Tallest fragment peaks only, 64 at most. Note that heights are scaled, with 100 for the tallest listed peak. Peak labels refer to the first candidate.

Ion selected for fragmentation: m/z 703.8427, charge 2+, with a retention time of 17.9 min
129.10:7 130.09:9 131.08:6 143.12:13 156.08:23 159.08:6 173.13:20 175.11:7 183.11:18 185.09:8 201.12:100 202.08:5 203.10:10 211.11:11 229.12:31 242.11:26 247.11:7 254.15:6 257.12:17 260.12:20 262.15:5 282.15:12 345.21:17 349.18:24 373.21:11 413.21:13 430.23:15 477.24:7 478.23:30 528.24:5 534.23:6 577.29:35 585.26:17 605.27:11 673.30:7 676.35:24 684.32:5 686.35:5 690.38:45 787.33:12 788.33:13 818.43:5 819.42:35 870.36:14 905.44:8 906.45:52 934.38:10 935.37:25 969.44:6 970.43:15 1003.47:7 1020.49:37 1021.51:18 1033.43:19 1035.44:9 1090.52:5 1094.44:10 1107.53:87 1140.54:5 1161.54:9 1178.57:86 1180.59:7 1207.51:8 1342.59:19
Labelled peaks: 262.15 [y2 +SR], 349.18 [y3 +S], 478.23 [y4 +Q[+0.9840]], 577.29 [y5 +V], 690.38 [y6 +L], 819.42 [y7 +E], 906.45 [y8 +S], 1020.49 [y9 +N], 1107.53 [y10 +S], 1178.57 [y11 +A], 229.12 [b2 +EV], 1003.47 [y9-NH3], 1090.52 [y10-NH3], 1161.54 [y11-NH3], 211.11 [b2-H2O], 282.15 [b3-H2O], 201.12 [a2], 131.08 [int(AS-CO)], 159.08 [int(AS)], 202.08 [int(SN)]
Sequence: EVASNSELVQ[+0.9840]SSR
Confidence: 98%
Next best: -
Calculated mass: 1405.6685 Da; Precursor error: +1.7 ppm; Bond coverage: 10 of 12; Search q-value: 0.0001; Source protein: Keratin, type I cytoskeletal 16 (KRT16, P08779); Position in protein: 318-330; Organism: Homo sapiens; Precursor neutral mass: 1405.671 Da

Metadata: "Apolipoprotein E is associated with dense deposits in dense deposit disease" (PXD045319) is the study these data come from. Sample: Homo sapiens. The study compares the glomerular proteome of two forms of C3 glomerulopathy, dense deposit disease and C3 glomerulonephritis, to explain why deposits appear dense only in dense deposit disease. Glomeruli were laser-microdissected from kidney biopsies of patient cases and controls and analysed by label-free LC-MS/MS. Proteolysis: trypsin.